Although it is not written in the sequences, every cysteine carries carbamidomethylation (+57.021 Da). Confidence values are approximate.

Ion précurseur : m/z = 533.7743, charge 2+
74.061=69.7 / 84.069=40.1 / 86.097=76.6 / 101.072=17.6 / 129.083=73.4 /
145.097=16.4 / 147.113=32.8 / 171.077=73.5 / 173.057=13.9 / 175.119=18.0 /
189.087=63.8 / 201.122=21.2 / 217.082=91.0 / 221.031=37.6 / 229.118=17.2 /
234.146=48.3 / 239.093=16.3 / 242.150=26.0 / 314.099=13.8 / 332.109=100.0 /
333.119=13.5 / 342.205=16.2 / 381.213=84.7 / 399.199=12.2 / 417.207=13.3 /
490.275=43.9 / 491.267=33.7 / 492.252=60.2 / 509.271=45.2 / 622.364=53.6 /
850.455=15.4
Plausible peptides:
- TDDLIQFSK	0.99
PTMs: none
Formula: C47H75N11O17
Precursor mass error: -0.2 ppm
Explained intensity: 59%
Backbone bonds with an ion: 6 of 8
Taxon: Streptococcus pneumoniae
Order taken from the database: T1-D2
Peak assignments: 74.06: a1; 86.10: Imm-L/I; 101.07: Imm-Q; 147.11: y1; 189.09: a2; 201.12: internal DL-CO; 217.08: b2; 229.12: internal DL; 234.15: y2; 242.15: internal IQ; 314.10: b3-H2O; 332.11: b3; 381.21: y3; 491.27: y4-H2O; 509.27: y4

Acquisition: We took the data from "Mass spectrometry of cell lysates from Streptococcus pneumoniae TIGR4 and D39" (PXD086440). Organisms in this study: Streptococcus pneumoniae TIGR4 and Streptococcus pneumoniae D39. The sample: strain: TIGR4; genotype: wild type; material: cell lysate; extract: size-exclusion fractions 4-5, >10 kDa, SDS-PAGE band. Enzyme used for proteolysis: trypsin. The mass spectrometer used for acquisition was Q Exactive HF.